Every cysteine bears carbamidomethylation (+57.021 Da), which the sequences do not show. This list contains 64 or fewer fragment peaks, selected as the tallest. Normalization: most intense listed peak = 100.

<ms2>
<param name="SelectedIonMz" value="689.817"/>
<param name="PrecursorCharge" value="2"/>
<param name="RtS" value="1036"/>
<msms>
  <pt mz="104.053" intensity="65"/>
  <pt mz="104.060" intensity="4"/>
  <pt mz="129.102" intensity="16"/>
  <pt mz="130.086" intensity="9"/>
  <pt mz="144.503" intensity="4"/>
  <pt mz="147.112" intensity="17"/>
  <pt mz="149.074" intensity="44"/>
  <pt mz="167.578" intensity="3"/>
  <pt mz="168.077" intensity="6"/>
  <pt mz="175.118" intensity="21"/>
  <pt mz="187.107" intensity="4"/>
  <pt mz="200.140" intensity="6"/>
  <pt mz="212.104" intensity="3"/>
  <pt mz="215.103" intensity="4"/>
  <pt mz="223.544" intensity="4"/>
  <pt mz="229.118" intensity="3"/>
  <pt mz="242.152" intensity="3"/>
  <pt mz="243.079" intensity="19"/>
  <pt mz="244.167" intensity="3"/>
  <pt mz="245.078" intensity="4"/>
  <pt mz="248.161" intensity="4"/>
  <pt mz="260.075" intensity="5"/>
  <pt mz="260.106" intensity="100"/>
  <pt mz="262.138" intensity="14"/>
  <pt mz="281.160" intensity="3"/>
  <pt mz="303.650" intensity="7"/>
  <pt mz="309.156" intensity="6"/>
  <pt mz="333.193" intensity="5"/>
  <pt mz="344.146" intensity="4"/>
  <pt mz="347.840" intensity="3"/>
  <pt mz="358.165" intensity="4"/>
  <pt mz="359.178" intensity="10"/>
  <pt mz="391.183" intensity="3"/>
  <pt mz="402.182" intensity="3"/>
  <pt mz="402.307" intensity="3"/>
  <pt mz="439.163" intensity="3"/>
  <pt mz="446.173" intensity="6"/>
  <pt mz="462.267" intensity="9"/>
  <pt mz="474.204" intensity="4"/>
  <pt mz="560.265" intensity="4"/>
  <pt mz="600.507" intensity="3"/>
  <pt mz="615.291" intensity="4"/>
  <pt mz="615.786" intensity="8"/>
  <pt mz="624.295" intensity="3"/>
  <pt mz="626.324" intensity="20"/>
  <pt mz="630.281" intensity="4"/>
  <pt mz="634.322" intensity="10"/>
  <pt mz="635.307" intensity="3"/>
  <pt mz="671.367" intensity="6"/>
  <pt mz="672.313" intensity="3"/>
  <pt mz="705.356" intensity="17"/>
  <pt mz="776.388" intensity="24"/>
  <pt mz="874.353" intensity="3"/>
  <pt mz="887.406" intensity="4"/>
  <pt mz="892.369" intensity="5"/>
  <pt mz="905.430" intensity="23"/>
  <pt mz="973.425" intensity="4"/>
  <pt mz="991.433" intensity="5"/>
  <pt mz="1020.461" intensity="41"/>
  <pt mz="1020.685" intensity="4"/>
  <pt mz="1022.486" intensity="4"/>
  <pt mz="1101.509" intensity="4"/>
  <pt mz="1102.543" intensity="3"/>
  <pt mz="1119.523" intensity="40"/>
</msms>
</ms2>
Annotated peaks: 260.106 = b2, 104.053 = imm M, 1020.461 = y9, 1119.523 = y10, 776.388 = y7, 905.430 = y8, 243.079 = b2-NH3, 147.112 = y1, 705.356 = y6, 129.102 = y1-H2O, 262.138 = y2, 359.178 = b3, 634.322 = y5, 130.086 = y1-NH3, 615.786 = y11-NH3²⁺, 215.103 = VD internal, 187.107 = VD-CO internal, 615.291 = y11-H2O²⁺, 887.406 = y8-H2O, 560.265 = y10²⁺, 474.204 = b4, 1101.509 = y10-H2O, 344.146 = VDE internal, 245.078 = DE internal, 391.183 = y3, 624.295 = y11²⁺
Suggested sequence: MQVDEAASREDK
How sure: near certain, 99%
Alternatives: none found
Modifications: none | Formula: C54H91N17O23S | Theoretical neutral mass: 1377.6194 Da | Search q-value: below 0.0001 | Residues the ladder does not order: S8-R9

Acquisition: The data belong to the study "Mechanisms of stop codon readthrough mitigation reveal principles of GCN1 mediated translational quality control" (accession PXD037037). The study covers Caenorhabditis elegans and Homo sapiens. The peptides result from digestion with trypsin. Spectra were acquired by HCD fragmentation; the instrument was Q Exactive HF.